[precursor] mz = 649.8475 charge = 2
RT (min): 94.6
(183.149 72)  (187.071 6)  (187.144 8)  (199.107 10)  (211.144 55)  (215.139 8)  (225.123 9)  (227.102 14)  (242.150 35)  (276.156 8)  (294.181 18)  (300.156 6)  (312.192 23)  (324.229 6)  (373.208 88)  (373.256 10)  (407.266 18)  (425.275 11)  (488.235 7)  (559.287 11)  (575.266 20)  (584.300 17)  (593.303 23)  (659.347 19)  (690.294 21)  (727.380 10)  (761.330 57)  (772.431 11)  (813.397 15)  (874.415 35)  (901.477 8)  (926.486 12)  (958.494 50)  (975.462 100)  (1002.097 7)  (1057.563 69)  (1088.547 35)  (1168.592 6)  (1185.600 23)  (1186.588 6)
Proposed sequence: IPLTIADSDPEK, probability 99%
Mods: none | Theoretical neutral mass: 1297.6765 Da | Matched intensity: 73% | Cleavages seen: 10 of 11 | Organism: Chlorobaculum tepidum | Residues the ladder does not order: E11-K12
Fragment annotation: a2 (183.149), internal AD (187.071), internal LT-28 (187.144), internal PE-28 (199.107), b2 (211.144), internal LT (215.139), internal PE (227.102), y2 (276.156), internal PLT-18 (294.181), internal IAD (300.156), internal PLT (312.192), b3 (324.229), y3 (373.208), b4-18 (407.266), b4 (425.275), y4 (488.235), y5 (575.266), y11-18^2+ (584.300), y11^2+ (593.303), y6 (690.294), y7 (761.330), y8 (874.415), b9 (926.486), y9 (975.462), y10 (1088.547), y11 (1185.600)

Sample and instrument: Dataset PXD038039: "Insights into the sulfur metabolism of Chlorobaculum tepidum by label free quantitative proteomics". Sample organism: Chlorobaculum tepidum TLS. Experimental condition: material: whole cell lysate; time: 20 hours post incubation. Digested with trypsin. Note that fragmentation was by HCD.